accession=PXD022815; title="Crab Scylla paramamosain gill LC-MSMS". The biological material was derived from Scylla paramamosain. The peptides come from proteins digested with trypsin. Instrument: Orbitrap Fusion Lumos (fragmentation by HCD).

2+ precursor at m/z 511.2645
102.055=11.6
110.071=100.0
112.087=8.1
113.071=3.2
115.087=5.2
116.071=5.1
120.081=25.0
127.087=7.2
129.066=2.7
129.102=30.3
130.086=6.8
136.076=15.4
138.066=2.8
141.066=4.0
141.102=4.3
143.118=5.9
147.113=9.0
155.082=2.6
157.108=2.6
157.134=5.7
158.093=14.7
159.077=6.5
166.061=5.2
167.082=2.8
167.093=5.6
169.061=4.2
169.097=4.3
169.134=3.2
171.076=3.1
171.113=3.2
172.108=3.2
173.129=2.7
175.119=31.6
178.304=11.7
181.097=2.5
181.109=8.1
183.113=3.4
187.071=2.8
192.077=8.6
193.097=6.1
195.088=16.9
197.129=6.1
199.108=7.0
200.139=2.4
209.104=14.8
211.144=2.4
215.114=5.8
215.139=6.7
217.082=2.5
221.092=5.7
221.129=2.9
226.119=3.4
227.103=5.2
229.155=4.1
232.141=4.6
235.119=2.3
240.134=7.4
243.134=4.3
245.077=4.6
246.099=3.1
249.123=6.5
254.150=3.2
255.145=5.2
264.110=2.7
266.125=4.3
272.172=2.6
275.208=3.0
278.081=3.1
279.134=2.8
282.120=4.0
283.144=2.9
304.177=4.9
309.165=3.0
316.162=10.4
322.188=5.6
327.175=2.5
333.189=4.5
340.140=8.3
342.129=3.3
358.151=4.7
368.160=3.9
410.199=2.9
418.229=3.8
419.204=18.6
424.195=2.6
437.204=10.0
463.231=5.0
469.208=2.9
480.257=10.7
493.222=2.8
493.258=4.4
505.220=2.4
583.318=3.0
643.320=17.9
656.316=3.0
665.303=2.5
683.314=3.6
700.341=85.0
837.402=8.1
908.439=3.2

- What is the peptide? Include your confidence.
  1. IAHGYFTGR | 0.99

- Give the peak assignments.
  y1+ at 175.119; y2+ at 232.141; y3+ at 333.189; y4+ at 480.257; y5+ at 643.320; y6+ at 700.341; y7+ at 837.402; y7++ at 419.204; y8+ at 908.439; b3+ at 322.188; y1-H2O+ at 157.108; y1-NH3+ at 158.093; y2-NH3+ at 215.114; y3-NH3+ at 316.162; y4-NH3+ at 463.231; y6-NH3+ at 683.314; y7-H2O++ at 410.199; b3-H2O+ at 304.177; a2+ at 157.134; TG-H2O internal at 141.066; TG internal at 159.077; HG-CO internal at 167.093; AH-CO internal at 181.109; GY-CO internal at 193.097; HG internal at 195.088; AH internal at 209.104; GY internal at 221.092; FT-CO internal at 221.129; FT internal at 249.123; AHG internal at 266.125; HGY internal at 358.151; GYF internal at 368.160; GYFT internal at 469.208; HGYF internal at 505.220; immonium H at 110.071; immonium R-NH3 at 112.087; immonium F at 120.081; immonium Y at 136.076

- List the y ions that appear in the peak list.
  y1, y2, y3, y4, y5, y6, y7 and y8.

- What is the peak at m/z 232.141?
  Ion: y2+. m/z: 232.141. Corresponds to the last 2 residues (GR), charge 1+.

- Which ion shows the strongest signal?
  m/z 110.071 represents immonium H, namely the immonium ion of histidine.